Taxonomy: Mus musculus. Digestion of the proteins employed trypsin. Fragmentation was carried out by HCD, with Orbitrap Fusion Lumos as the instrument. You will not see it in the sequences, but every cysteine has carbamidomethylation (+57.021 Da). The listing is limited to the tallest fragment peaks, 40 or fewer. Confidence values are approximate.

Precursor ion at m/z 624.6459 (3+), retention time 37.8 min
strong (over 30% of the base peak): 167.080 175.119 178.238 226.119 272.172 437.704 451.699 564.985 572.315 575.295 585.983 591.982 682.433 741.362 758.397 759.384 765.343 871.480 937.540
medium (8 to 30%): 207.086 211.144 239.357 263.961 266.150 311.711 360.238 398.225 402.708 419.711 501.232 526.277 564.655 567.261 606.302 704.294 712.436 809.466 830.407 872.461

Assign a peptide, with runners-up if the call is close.
VRS(ph)QVDHVIWPDGKR, 90%

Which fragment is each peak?
175.119 → y1+
360.238 → y3+
402.708 → b7-H3PO4++
451.699 → b7++
501.232 → b8++
572.315 → y5+
591.982 → prec-H3PO4+++
741.362 → y6-NH3+
758.397 → y6+
765.343 → b6+
871.480 → y7+

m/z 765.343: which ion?
m/z 765.343 is labelled b6+, which refers to the first 6 residues (VRSQVD), charge 1+.

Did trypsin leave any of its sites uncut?
The count is 2, after R2 and K14.

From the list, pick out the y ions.
y1, y3, y5, y6 and y7.

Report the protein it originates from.
Putative adenosylhomocysteinase 3 (Ahcyl2, Q68FL4), residues 502 to 516 (not unique: other genes encoding it, 1).